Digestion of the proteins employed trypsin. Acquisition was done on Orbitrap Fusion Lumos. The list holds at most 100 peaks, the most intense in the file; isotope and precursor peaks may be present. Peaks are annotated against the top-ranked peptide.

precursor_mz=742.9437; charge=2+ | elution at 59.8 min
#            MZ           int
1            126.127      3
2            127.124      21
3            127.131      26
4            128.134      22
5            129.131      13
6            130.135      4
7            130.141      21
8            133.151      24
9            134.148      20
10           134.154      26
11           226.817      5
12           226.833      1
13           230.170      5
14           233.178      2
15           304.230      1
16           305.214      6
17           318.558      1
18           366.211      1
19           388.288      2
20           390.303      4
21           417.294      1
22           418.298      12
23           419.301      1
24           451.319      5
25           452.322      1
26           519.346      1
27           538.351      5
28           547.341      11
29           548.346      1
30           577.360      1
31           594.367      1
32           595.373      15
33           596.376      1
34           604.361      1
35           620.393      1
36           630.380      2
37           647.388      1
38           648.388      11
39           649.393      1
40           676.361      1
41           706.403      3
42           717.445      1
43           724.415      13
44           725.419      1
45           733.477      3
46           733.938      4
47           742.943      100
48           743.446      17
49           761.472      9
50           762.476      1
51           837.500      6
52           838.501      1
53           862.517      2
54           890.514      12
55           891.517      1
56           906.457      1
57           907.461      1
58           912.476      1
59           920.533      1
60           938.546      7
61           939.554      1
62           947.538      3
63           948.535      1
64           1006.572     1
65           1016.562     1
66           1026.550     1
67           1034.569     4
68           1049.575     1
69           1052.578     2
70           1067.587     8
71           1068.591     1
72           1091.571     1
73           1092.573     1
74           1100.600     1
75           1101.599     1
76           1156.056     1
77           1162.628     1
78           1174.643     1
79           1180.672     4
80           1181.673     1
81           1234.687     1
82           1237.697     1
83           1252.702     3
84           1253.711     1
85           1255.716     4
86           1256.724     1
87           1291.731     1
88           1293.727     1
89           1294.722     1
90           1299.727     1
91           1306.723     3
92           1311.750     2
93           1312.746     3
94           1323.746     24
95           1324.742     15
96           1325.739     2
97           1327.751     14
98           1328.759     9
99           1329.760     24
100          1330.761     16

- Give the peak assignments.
  451.319 (y1 +K[+304.2071]), 538.351 (y2 +S), 595.373 (y3 +G), 724.415 (y4 +E), 837.500 (y5 +I), 938.546 (y6 +T), 1067.587 (y7 +E), 418.298 (b1 +[+304.2071]-L), 547.341 (b2 +E), 648.388 (b3 +T), 761.472 (b4 +I), 890.514 (b5 +E), 947.538 (b6 +G), 1034.569 (b7 +S), 577.360 (y3-18), 706.403 (y4-18), 920.533 (y6-18), 1049.575 (y7-18), 630.380 (b3-18), 1016.562 (b7-18), 390.303 (a1), 519.346 (a2), 620.393 (a3), 733.477 (a4), 862.517 (a5), 1006.572 (a7), 733.938 (prec-18^2), 742.943 (prec^2), 305.214 (whole tag), 126.127 (tag reporter), 127.124 (tag reporter), 127.131 (tag reporter), 128.134 (tag reporter), 129.131 (tag reporter), 130.135 (tag reporter), 130.141 (tag reporter), 133.151 (tag reporter), 134.148 (tag reporter), 134.154 (tag reporter), 419.301 (b1 iso1), 452.322 (y1 iso1), 548.346 (b2 iso1), 596.376 (y3 iso1), 649.393 (b3 iso1), 725.419 (y4 iso1), 743.446 (prec^2 iso1), 762.476 (b4 iso1), 838.501 (y5 iso1), 891.517 (b5 iso1), 939.554 (y6 iso1), 948.535 (b6 iso1), 1068.591 (y7 iso1)

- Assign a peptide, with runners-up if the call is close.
  [+304.2071]-LETIEGSK[+304.2071]
Assignment confidence: 99%

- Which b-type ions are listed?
  b1, b2, b3, b4, b5, b6 and b7.

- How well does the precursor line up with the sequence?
  The calculated m/z comes out at 742.9444, for an error of -1.0 ppm.

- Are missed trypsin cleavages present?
  Count: 0.